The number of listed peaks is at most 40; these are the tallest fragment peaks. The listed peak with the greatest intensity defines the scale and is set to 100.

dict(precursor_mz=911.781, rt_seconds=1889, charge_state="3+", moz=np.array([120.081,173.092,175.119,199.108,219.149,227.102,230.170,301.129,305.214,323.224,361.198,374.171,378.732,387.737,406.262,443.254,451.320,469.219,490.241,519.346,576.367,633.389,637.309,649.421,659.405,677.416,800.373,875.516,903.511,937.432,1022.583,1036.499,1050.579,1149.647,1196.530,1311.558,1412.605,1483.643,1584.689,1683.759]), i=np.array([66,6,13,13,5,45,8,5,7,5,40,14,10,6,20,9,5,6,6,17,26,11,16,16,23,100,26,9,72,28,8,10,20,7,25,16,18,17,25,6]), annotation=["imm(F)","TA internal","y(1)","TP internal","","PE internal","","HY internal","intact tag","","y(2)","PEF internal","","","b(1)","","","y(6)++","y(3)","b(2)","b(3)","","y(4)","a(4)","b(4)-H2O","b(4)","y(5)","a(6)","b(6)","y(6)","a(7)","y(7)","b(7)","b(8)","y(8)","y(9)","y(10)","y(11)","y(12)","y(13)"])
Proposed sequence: (+304.21)-TLGTPEFVTATDC(+57.02)VHYFEWR [near certain]
Theoretical neutral mass: 2732.3229 Da; Matched intensity: 92%; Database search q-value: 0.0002; Order taken from the database: P5-E6

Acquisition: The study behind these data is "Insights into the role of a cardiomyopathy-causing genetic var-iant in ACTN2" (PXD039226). Sample from Mus musculus. The sample: strain: C57BL/6J; material: embryonic heart ventricle; time: embryonic day 15.5; multiplexed genotypes: wild type and homozygous Actn2 p.Met228Thr (6 each). Protease for the digest: trypsin. Data were collected on Q Exactive HF.